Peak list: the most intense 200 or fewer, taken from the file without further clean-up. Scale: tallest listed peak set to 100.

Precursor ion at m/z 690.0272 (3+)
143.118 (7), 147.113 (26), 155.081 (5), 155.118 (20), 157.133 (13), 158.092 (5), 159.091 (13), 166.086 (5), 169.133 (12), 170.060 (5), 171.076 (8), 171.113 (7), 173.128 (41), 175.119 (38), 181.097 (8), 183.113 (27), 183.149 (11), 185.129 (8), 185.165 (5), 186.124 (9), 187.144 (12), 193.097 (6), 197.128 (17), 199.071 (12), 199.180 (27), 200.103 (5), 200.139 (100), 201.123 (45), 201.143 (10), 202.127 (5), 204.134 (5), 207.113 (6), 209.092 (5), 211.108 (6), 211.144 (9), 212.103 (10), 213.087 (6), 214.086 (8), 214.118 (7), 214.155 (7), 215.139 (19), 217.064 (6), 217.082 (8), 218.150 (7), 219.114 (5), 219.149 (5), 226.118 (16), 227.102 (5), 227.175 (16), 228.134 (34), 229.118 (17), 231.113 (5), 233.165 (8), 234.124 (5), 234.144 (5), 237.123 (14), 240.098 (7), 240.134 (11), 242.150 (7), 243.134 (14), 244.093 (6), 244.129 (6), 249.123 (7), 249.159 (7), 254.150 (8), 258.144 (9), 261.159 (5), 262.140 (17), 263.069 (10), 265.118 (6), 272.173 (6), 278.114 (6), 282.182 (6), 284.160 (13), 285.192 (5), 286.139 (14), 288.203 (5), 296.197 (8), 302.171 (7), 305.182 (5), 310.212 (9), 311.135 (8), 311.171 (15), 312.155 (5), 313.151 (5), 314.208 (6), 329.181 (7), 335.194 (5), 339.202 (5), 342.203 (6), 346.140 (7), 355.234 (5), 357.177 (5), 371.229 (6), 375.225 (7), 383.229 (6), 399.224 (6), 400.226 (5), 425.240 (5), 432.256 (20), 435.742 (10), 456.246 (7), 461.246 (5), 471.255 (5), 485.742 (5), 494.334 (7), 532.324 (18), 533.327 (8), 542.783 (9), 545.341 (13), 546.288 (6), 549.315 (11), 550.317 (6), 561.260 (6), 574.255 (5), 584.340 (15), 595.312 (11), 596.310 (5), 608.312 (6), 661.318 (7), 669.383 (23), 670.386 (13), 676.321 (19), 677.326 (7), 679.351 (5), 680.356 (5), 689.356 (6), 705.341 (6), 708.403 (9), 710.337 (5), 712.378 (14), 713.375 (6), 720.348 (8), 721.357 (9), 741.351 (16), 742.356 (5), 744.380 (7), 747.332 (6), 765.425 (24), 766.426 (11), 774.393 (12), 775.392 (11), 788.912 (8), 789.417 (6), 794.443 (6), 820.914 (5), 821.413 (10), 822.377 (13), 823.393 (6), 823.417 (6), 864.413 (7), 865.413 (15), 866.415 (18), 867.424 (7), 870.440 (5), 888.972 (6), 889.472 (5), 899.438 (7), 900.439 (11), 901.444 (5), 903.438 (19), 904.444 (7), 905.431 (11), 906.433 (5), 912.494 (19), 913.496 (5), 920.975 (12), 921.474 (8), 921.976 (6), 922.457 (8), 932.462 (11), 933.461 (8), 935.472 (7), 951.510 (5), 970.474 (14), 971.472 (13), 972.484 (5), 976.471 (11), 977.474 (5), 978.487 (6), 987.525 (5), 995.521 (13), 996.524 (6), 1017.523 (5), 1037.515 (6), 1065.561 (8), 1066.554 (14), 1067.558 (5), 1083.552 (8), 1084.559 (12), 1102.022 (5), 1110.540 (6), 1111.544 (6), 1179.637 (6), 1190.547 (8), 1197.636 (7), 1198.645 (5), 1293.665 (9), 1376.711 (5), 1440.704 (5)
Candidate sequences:
  NITVTVM(ox)DLNKLN(deam)GYLDK, probability 0.55
  NITVTVM(ox)DLN(deam)KLNGYLDK, probability 0.10
The peaks do not settle the modification site.
Precursor neutral mass: 2067.060 Da
Annotation for the first candidate: y1+ +K (147.113), y2+ +D (262.140), y3+ +L (375.225), y5+ +GY (595.312), y6+ +N(deam) (710.337), y7+ +L (823.417), y8+ +K (951.510), y9+ +N (1065.561), y11+ +DL (1293.665), y12+ +M(ox) (1440.704), y14++ +TV (820.914), y15++ +V (870.440), y16++ +T (920.975), b2+ +NI (228.134), b3+ +T (329.181), y2-H2O+ (244.129), y12-CH4SO+ (1376.711), y14-CH4SO++ (788.912), y16-CH4SO++ (888.972), b2-NH3+ (211.108), b3-H2O+ (311.171), b3-NH3+ (312.155), a2+ (200.139), a2+ 13C (201.143), y5+ 13C (596.310), y14-CH4SO++ 13C (789.417), y14++ 13C (821.413), y16-CH4SO++ 13C (889.472), y16++ 13C (921.474), y16++ 13C2 (921.976)

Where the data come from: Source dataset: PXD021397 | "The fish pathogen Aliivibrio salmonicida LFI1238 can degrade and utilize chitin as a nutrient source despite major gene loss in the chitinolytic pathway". The sample is from Aliivibrio salmonicida LFI1238. The sample: strain: LFI1238; medium: minimal medium with 1% beta-chitin as sole carbon source; time: mid-exponential phase. Protein digestion was performed with trypsin. Fragmentation was carried out by HCD, with Q Exactive as the instrument.